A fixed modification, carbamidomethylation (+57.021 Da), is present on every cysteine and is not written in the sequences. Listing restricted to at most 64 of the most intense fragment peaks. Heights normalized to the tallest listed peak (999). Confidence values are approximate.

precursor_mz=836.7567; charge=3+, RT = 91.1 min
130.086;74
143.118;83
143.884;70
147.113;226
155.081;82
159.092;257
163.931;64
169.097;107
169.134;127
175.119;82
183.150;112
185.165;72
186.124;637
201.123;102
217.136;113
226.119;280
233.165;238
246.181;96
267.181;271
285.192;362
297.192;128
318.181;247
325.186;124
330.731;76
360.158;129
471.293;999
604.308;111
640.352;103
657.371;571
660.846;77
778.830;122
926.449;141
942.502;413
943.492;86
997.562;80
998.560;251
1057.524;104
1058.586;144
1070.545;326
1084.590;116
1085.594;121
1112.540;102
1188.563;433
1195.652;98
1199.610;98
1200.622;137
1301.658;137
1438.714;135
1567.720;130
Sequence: GKVGLDTAEAQHLMDGLDWPGAVK
Confidence: 90%
Competing matches: none
Mods: none; Monoisotopic mass: 2507.2479 Da; Precursor mass error: +0.2 ppm; Protein's organism: Cajanus cajan; Precursor neutral mass: 2507.248 Da
Peaks accounted for: 130.09 [y1-NH3] | 147.11 [y1] | 155.08 [int PG] | 159.09 [immonium W] | 169.10 [b2-NH3] | 186.12 [b2] | 226.12 [int PGA] | 246.18 [y2] | 267.18 [b3-H2O] | 285.19 [b3] | 325.19 [b4-NH3] | 360.16 [int LMD] | 471.29 [y5] | 604.31 [b12++] | 657.37 [y6] | 660.85 [b13++] | 926.45 [b18++] | 1057.52 [y10] | 1070.55 [b11] | 1112.54 [y21++] | 1188.56 [y11] | 1301.66 [y12] | 1438.71 [y13]

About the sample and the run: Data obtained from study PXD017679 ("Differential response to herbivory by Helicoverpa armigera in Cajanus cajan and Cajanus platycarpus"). Derived from Cajanus cajan. Leaf proteomes of pod borer susceptible Cajanus cajan and resistant wild relative Cajanus platycarpus are compared after Helicoverpa armigera herbivory. The design likely includes control and herbivore-fed leaves at time points such as 96 h. Recorded for this sample: material: leaf. The protease here was trypsin. Which instrument? Q Exactive HF.